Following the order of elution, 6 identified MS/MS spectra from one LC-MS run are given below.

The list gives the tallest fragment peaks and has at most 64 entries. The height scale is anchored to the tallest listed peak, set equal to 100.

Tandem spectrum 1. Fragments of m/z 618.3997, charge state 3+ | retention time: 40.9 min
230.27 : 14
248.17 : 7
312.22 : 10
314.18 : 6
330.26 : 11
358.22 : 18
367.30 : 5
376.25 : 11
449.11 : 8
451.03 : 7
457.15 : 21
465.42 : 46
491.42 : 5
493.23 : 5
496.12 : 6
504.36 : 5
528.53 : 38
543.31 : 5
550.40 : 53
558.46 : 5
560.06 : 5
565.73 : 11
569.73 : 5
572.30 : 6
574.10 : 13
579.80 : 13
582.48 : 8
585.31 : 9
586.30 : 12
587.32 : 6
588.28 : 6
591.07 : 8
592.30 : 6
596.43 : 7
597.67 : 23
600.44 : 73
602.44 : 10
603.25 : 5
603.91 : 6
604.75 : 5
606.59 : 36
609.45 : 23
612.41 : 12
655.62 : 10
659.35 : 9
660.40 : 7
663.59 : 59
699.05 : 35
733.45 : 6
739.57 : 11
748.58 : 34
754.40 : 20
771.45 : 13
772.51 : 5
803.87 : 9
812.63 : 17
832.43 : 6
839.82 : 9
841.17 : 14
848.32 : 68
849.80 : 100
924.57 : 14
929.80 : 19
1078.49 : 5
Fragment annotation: y1 +K(+229.16) = 376.25 | y2 +K(+229.16) = 733.45 | y3 +V = 832.43 | y4 +P = 929.80 | y4 2+ = 465.42 | y5 2+ +K(+42.01) = 550.40 | y7 2+ +PE = 663.59 | y8 2+ +A = 699.05 | y9 2+ +V = 748.58 | b1 +(+229.16)-Q = 358.22 | b2 +V = 457.15 | b3 +A = 528.53 | b5 +PE = 754.40 | b6 +K(+42.01) = 924.57 | a1 = 330.26 | b9 2+ or y9-H2O 2+ = 739.57 | prec-H2O 3+ = 612.41
First choice: (+229.16)-QVAPEK(+42.01)PVK(+229.16)K(+229.16)
Match confidence: very high
Monoisotopic mass: 1852.1755 Da
Explained intensity: 39%
Backbone bonds with an ion: 8 of 9

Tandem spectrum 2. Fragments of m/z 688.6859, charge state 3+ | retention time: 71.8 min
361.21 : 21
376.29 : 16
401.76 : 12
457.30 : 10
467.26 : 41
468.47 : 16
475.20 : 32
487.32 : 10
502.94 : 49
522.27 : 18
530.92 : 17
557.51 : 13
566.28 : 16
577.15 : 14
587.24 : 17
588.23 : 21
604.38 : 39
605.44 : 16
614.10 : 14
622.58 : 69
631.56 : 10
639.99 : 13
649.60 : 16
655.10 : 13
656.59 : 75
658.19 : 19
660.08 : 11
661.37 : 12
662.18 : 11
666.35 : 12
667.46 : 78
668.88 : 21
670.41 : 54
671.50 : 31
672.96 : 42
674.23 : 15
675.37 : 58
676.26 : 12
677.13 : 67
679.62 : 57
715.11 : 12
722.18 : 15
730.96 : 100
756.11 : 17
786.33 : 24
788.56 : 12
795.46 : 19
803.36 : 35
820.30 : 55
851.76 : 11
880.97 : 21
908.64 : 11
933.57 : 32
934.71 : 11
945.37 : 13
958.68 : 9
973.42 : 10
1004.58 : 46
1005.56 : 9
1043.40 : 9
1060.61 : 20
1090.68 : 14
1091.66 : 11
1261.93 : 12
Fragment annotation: y4 = 475.20 | y5 +E = 604.38 | y6 +A = 675.37 | y7 +Q = 803.36 | y8 +K(+42.01) = 973.42 | y9 +S = 1060.61 | y9 2+ = 530.92 | y10 2+ +A = 566.28 | b6 = 933.57 | b7 +A = 1004.58 | b9 2+ +SK(+42.01) = 631.56 | b12 2+ +QAE = 795.46 | b14 2+ +NG = 880.97 | b15 2+ +E = 945.37 | y5-NH3 = 587.24 | y3 or b1 = 361.21 | y8 2+ or y13 3+ = 487.32 | b9-H2O 2+ or y11 2+ = 622.58 | y6 isotope = 676.26 | b6 isotope = 934.71 | b7 isotope = 1005.56
First choice: (+229.16)-MMLSQIASK(+42.01)QAENGER
Match confidence: very high
Monoisotopic mass: 2063.0343 Da
Explained intensity: 32%
Backbone bonds with an ion: 9 of 15

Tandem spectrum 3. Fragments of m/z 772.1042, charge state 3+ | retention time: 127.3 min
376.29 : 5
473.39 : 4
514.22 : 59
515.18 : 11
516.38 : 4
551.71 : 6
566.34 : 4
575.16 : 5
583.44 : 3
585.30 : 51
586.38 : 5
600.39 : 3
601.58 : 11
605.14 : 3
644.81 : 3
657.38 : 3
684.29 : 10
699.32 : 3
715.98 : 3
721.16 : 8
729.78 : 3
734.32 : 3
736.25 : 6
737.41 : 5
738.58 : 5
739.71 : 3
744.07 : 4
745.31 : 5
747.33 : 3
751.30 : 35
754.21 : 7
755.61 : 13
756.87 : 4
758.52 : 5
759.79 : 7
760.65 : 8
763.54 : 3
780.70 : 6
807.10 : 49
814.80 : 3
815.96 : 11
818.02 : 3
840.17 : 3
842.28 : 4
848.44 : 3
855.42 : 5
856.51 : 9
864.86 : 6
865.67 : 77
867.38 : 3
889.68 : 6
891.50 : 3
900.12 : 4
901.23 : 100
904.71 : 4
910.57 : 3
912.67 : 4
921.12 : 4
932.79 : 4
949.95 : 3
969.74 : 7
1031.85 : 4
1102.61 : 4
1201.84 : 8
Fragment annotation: y4 = 514.22 | y5 +A = 585.30 | y6 +V = 684.29 | y7 +A = 755.61 | y8 +T = 856.51 | b10 = 1102.61 | b11 +V = 1201.84 | b11 2+ = 601.58 | b15 2+ = 815.96 | b16 2+ +V = 865.67 | b17 2+ +A = 901.23 | b15-H2O 2+ = 807.10 | y4 isotope = 515.18 | y5 isotope = 586.38
First choice: (+229.16)-DFLAGGVAAAVSK(+42.01)TAVAPIER
Match confidence: very high
Monoisotopic mass: 2313.2895 Da
Explained intensity: 64%
Backbone bonds with an ion: 7 of 20

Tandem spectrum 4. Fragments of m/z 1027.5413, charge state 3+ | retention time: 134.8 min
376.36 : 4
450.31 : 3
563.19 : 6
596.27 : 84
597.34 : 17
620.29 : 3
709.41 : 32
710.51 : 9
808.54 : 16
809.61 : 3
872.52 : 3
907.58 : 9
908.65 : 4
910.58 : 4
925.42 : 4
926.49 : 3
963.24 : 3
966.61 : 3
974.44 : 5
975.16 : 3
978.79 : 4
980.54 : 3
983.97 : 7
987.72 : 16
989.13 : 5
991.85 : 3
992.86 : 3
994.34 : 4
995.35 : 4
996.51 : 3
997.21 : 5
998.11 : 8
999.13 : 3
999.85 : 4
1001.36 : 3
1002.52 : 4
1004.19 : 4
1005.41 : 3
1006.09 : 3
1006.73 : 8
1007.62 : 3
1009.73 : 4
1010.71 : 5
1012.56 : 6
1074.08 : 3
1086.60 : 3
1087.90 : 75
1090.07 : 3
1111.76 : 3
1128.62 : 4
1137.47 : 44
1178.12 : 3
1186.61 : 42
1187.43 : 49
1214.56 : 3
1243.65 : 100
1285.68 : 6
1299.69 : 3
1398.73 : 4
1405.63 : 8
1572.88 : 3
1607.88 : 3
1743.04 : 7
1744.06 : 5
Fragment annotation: y6 = 596.27 | y7 +I = 709.41 | y8 +V = 808.54 | y9 +V = 907.58 | y10 +V = 1006.73 | b2 +(+229.16)-GY = 450.31 | b3 +L = 563.19 | b4 +G = 620.29 | b7 +PEQ = 974.44 | b10 +LPD = 1299.69 | b12 +C(+57.02)L = 1572.88 | b13 +K(+42.01) = 1743.04 | b15 2+ +GC(+57.02) = 980.54 | b17 2+ +DV = 1087.90 | b18 2+ +V = 1137.47 | b19 2+ +V = 1186.61 | y6 isotope = 597.34 | y7 isotope = 710.51 | y8 isotope = 809.61 | y9 isotope = 908.65 | y10 isotope = 1007.62 | b13 isotope = 1744.06
First choice: (+229.16)-GYLGPEQLPDC(+57.02)LK(+42.01)GC(+57.02)DVVVIPAGVPR
Match confidence: very high
Monoisotopic mass: 3079.6038 Da
Explained intensity: 55%
Backbone bonds with an ion: 13 of 25

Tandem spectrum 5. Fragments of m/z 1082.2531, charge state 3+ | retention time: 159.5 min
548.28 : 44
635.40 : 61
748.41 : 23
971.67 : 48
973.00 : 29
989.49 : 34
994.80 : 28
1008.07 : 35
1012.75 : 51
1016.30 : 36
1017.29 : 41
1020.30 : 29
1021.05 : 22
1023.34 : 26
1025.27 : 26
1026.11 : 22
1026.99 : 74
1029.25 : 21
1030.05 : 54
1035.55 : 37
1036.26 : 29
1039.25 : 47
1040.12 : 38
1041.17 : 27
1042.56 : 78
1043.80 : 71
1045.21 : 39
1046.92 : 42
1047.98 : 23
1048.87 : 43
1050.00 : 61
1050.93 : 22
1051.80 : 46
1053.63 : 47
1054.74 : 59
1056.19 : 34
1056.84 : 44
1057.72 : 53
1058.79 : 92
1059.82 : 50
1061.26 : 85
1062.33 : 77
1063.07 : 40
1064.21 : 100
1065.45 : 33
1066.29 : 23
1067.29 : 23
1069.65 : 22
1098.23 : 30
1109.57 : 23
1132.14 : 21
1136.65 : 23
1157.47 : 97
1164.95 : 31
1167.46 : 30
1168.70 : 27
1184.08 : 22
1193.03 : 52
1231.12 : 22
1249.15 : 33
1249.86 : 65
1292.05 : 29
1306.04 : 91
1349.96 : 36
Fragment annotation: y3 +GDK(+229.16) = 548.28 | y4 +S = 635.40 | y5 +L = 748.41 | b17 2+ = 1008.07 | b18 2+ +V = 1057.72 | b20 2+ +QA = 1157.47 | b22 2+ +AI = 1249.15 | b23 2+ +L = 1306.04 | b21-NH3 2+ or b21-H2O 2+ = 1184.08
First choice: (+229.16)-ELNK(+42.01)SINPDEAVAYGAAVQAAILSGDK(+229.16)
Match confidence: high
Monoisotopic mass: 3243.7393 Da
Explained intensity: 17%
Backbone bonds with an ion: 6 of 26

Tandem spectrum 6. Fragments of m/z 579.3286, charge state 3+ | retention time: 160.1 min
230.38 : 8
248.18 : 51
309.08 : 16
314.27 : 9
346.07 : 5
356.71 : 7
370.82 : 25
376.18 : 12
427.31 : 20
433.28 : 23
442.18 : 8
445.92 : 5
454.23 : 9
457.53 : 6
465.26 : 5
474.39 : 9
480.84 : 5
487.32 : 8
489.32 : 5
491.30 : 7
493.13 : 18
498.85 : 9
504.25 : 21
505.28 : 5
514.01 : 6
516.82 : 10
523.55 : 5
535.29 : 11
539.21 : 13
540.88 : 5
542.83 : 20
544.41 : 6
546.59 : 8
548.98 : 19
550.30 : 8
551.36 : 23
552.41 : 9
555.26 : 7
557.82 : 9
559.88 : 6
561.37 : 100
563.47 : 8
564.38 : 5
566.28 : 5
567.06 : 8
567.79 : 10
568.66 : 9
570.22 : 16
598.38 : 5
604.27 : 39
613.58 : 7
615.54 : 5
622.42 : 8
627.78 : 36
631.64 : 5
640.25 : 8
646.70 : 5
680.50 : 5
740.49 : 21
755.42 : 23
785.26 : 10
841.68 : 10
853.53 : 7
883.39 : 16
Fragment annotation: y3 +NGR = 346.07 | y4 +F = 493.13 | y5 +F = 640.25 | y6 +D = 755.42 | y7 +Q = 883.39 | y7 2+ = 442.18 | y8 2+ +L = 498.85 | y9 2+ +L = 555.26 | b3 2+ +(+229.16)-VQK(+42.01) = 314.27 | b4 +L = 740.49 | b4 2+ = 370.82 | b5 +L = 853.53 | b6 2+ +Q = 491.30 | b7 2+ +D = 548.98 | b5 2+ or y10 3+ = 427.31 | b8 2+ or y5-H2O = 622.42
First choice: (+229.16)-VQK(+42.01)LLQDFFNGR
Match confidence: very high
Monoisotopic mass: 1734.9620 Da
Explained intensity: 25%
Backbone bonds with an ion: 7 of 11

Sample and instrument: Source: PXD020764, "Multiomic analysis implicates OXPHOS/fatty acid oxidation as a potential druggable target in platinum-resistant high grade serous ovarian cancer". organism=Homo sapiens. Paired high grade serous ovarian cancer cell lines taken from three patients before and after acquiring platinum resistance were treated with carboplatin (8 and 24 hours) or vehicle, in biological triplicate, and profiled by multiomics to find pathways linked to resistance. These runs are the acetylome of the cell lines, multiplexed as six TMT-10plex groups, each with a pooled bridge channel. Sample conditions: material: cells; health: high grade serous ovarian cancer; extract: acetyl-lysine peptide enrichment (acetylome); multiplexed conditions: cell line pairs (platinum-sensitive and resistant), carboplatin 8 h, 24 h or vehicle, plus bridge channel. The protein sample was treated with trypsin for digestion. Instrument used: Orbitrap Fusion. Fragmentation used: CID. Fragments were measured at unit resolution, so match them within 0.5 m/z.